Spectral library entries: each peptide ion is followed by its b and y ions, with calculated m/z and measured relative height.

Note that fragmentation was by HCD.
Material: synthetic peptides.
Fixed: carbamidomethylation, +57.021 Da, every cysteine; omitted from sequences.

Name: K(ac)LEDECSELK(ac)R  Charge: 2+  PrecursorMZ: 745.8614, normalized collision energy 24
[175.119,130] = y1
[284.197,470] = b2
[345.224,160] = y2
[413.239,270] = b3
[458.309,180] = y3
[528.266,160] = b4
[587.351,70] = y4
[604.267,20] = y9^2
[657.309,90] = b5
[660.809,50] = y10^2
[674.383,190] = y5
[817.340,60] = b6
[834.414,330] = y6
[963.456,220] = y7
[1033.414,60] = b8
[1078.483,450] = y8
[1146.498,70] = b9
[1207.526,1000] = y9
[1316.604,50] = b10
[1320.610,160] = y10

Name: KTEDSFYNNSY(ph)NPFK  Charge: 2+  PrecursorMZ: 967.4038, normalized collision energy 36
[147.113,320] = y1
[230.150,90] = b2
[294.181,380] = y2
[359.193,50] = b3
[391.234,1000] = y3
[474.219,270] = b4
[505.277,280] = y4
[561.251,100] = b5
[708.320,110] = b6
[748.307,110] = y5
[835.339,220] = y6
[871.383,150] = b7
[949.382,130] = y7
[985.426,90] = b8
[1063.424,240] = y8
[1099.469,40] = b9
[1186.501,40] = b10
[1226.488,200] = y9
[1373.556,40] = y10
[1460.588,50] = y11
[1543.574,50] = b12
[1575.615,30] = y12

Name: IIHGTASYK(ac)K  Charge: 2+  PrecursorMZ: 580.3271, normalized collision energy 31
[147.113,60] = y1
[227.175,20] = b2
[317.218,90] = y2
[364.234,140] = b3
[421.256,10] = b4
[467.243,1000] = y8^2
[480.282,30] = y3
[522.303,10] = b5
[523.785,90] = y9^2
[567.314,40] = y4
[593.341,10] = b6
[638.351,40] = y5
[680.373,10] = b7
[739.398,70] = y6
[796.420,360] = y7
[843.436,10] = b8
[933.479,180] = y8
[1013.541,20] = b9